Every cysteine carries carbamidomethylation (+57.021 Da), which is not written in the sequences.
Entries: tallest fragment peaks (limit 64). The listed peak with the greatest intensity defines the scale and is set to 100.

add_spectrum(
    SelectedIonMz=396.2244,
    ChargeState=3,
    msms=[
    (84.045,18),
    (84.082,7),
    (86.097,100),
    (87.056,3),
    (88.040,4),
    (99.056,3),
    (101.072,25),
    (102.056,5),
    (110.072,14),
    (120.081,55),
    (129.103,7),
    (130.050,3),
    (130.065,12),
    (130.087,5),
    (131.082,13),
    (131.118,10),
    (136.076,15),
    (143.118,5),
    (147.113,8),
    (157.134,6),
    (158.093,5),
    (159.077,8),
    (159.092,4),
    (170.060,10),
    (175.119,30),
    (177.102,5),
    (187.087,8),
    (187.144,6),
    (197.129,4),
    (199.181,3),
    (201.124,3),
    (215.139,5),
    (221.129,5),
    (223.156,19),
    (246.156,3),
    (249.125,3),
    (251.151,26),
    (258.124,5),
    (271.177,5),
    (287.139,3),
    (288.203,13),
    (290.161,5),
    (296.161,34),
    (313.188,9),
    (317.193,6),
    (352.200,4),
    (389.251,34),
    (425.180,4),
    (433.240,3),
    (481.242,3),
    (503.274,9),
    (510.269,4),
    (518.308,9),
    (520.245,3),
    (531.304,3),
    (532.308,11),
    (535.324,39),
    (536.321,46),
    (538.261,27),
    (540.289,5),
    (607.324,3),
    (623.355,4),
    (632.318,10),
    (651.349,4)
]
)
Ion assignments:
84.045  Imm-E-H2O
86.097  Imm-L/I
102.056  Imm-E
110.072  Imm-H
120.081  Imm-F
158.093  y1-NH3
175.119  y1
187.144  int IT-CO
197.129  int IT-H2O
215.139  int IT
221.129  int FT-CO
223.156  a2
249.125  int FT
251.151  b2
271.177  y2-NH3
288.203  y2
352.200  b3
389.251  y3
481.242  b4
510.269  a5
518.308  y4-H2O
536.321  y4
538.261  b5
623.355  a6
651.349  b6
Peptide call: HITEGIFTIR
Estimated confidence: 99%
Modified residues: none
Elemental formula: C54H87N15O15
Calculated mass: 1185.6506 Da
Precursor mass error: +0.6 ppm
Cleavages seen: 8 of 9
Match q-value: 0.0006
Source protein: Signal recognition particle 54 kDa protein (SMACR_05070, A0A8S8ZRL2)
Order taken from the database: H1-I2

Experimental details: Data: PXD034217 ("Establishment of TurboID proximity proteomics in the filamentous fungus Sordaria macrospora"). Source organism: Sordaria macrospora. Experimental condition: material: mycelium; medium: Sordaria Westergaard's medium with 50 nM biotin and 40 mg/L arginine; time: 4 days growth; treatment: biotin boost 10 µM, 30 min; extract: biotin affinity purification (Strep-Tactin). Cleaved with trypsin. Recorded on Q Exactive HF. Multiply charged fragments may be listed at their singly charged m/z, since the data were charge-deconvoluted.